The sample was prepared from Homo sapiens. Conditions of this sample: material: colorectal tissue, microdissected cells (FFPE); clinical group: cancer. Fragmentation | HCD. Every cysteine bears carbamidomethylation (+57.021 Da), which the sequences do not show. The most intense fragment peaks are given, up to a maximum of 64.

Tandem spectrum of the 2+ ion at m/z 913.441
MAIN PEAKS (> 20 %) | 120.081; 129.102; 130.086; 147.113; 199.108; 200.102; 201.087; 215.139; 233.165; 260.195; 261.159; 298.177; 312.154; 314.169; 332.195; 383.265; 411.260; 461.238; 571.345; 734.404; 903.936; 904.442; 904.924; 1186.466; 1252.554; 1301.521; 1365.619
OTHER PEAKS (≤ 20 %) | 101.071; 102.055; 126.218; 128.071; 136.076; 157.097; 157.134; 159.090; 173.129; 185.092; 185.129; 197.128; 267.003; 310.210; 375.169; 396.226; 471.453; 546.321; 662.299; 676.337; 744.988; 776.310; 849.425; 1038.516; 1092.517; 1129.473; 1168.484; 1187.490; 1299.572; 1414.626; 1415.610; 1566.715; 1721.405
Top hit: FLAELCENDYPDVLK, 0.99
Modifications: only the fixed ones; Explained intensity: 59%; From protein: Protein diaphanous homolog 1 (DIAPH1, O60610); Residues: 1022-1036; Taxon: Homo sapiens; Neutral mass: 1824.867 Da; Residues whose order the peaks leave open: F1-L2, E7-N8, P11-V13
Peak annotations: 147.113 [y1] | 260.195 [y2] | 571.345 [y5] | 734.404 [y6] | 849.425 [y7] | 1092.517 [y9] | 1252.554 [y10] | 1365.619 [y11] | 261.159 [b2] | 332.195 [b3] | 461.238 [b4] | 129.102 [y1-H2O] | 130.086 [y1-NH3] | 233.165 [a2] | 904.442 [parent-H2O²⁺] | 904.924 [parent-NH3²⁺] | 157.134 [int LA-CO] | 185.129 [int LA] | 201.087 [int AE] | 312.154 [int PDV] | 314.169 [int LAE] | 102.055 [immonium E] | 120.081 [immonium F] | 136.076 [immonium Y]